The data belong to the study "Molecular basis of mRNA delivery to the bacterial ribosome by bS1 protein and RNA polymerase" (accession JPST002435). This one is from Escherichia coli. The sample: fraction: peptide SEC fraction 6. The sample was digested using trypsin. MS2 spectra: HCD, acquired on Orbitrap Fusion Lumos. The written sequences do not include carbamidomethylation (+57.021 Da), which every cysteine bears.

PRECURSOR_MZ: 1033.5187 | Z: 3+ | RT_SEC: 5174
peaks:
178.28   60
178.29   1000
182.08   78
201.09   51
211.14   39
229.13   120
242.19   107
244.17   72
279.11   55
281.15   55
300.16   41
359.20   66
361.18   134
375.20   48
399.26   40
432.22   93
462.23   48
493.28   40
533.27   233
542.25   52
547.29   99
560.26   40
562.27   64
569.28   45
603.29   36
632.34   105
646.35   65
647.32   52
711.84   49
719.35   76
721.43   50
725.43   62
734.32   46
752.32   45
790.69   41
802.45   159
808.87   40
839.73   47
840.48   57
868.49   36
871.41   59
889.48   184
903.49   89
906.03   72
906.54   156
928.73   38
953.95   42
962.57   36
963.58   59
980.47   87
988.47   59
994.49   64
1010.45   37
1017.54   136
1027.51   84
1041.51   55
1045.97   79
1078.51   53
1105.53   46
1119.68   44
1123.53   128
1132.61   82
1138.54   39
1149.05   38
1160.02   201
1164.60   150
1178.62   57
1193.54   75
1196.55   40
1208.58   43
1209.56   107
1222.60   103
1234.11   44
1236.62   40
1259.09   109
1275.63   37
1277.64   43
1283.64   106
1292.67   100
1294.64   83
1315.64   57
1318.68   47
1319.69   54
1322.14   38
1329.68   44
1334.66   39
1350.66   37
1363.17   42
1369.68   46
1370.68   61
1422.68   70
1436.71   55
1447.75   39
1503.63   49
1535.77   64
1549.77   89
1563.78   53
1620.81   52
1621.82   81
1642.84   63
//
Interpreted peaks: y3 at 361.18, y4 at 432.22, y5 at 533.27, y6 at 632.34, y8 at 802.45, y9 at 889.48, y10 at 1017.54, y11 at 1164.60, y12 at 1292.67, y14 at 1563.78, b4 at 493.28, b8 2+ at 462.23, b9 at 994.49, b10 at 1123.53, b10 2+ at 562.27, b11 at 1222.60, b12 2+ at 647.32, b13 at 1422.68, b13 2+ at 711.84, b14 at 1535.77, b18 2+ at 1041.51, b19 2+ at 1105.53, b20 2+ at 1149.05, b22 2+ at 1234.11, b23 2+ at 1283.64, b25 2+ at 1369.68, y24-H2O 2+ at 1294.64, b12-H2O at 1275.63, p-H2O 3+ at 1027.51, p 2+ at 1549.77, internal-AEV at 300.16
Interpretation: HEIISEAE[Methyl]AEVAEIQE[Methyl]QFQSGLVTAGER (confidence 0.35); or HEIISE[Methyl]AEAEVAEIQE[Methyl]QFQSGLVTAGER (confidence 0.35); or HEIISEAEAE[Methyl]VAEIQE[Methyl]QFQSGLVTAGER (confidence 0.10)
Precursor neutral mass: 3097.534 Da